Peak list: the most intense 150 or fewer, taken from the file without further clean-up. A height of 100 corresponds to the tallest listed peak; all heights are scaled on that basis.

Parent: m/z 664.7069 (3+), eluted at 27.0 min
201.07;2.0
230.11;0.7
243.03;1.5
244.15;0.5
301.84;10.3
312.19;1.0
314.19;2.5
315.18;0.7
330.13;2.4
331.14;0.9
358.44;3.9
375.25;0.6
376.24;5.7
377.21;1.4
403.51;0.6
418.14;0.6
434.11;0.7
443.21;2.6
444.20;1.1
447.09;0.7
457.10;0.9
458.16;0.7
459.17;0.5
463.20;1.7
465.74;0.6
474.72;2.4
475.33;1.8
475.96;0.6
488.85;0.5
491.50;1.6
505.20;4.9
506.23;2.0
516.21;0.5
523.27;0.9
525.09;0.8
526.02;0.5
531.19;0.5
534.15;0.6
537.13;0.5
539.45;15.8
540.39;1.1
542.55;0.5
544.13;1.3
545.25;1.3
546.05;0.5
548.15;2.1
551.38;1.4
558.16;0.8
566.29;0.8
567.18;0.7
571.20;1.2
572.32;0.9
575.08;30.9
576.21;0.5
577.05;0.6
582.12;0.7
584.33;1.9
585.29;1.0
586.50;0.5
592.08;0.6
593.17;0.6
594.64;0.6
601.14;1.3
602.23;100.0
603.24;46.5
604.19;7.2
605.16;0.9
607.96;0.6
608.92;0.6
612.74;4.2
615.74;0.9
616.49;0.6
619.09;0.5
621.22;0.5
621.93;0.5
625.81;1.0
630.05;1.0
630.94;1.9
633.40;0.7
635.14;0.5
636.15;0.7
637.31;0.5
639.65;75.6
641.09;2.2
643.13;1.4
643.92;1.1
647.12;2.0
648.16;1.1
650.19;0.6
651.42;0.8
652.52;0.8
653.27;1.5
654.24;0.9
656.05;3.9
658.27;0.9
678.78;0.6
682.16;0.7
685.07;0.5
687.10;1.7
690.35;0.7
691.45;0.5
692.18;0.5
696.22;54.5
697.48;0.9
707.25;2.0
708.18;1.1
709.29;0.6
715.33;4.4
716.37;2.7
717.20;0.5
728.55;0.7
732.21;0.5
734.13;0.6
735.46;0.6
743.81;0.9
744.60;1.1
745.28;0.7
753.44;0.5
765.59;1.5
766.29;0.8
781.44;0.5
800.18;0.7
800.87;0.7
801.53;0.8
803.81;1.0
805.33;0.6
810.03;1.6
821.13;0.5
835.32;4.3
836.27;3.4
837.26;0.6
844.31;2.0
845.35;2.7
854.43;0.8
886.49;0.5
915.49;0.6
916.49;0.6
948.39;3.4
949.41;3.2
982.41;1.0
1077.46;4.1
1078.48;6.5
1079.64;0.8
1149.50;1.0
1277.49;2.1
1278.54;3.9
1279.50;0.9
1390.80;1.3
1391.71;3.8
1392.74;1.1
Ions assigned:
m/z 376.24: y1 +K(+229.16)
m/z 505.20: y2 +E
m/z 602.23: y3 +P
m/z 301.84: y3^2
m/z 715.33: y4 +L
m/z 707.25: b4
m/z 835.32: b5 +Q
m/z 948.39: b6 +L
m/z 474.72: b6^2
m/z 1077.46: b7 +E
m/z 539.45: b7^2
m/z 575.08: b8^2 +A
m/z 1277.49: b9 +E
m/z 639.65: b9^2
m/z 696.22: b10^2 +L
m/z 377.21: y1 iso1
m/z 506.23: y2 iso1
m/z 603.24: y3 iso1
m/z 708.18: b4 iso1
m/z 716.37: y4 iso1
Peptide matches:
* (+229.16)-NLSYQLEAELPEK(+229.16), 99%
Modifications: a TMT 6/10/11-plex tag on the N-terminus and a TMT 6/10/11-plex tag on K13 | Calculated mass: 1991.0981 Da | Explained intensity: 71% | Protein match: Plakophilin-2 (PKP2, Q99959) | Protein's organism: Homo sapiens | Termini: one end was not made by the enzyme | Residues whose order the peaks leave open: N1-Y4

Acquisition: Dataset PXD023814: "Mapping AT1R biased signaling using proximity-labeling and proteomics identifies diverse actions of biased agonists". The biological material was derived from Homo sapiens. Recorded for this sample: material: cells (streptavidin-enriched proximity-labeled proteins); genotype: doxycycline-inducible AT1R-APEX overexpression; extract: biotin-streptavidin enrichment; method: TMT multiplexed labeling, Orbitrap. Digest: trypsin. The experiment used CID for fragmentation. The fragment scans are low resolution (about ±0.5 m/z).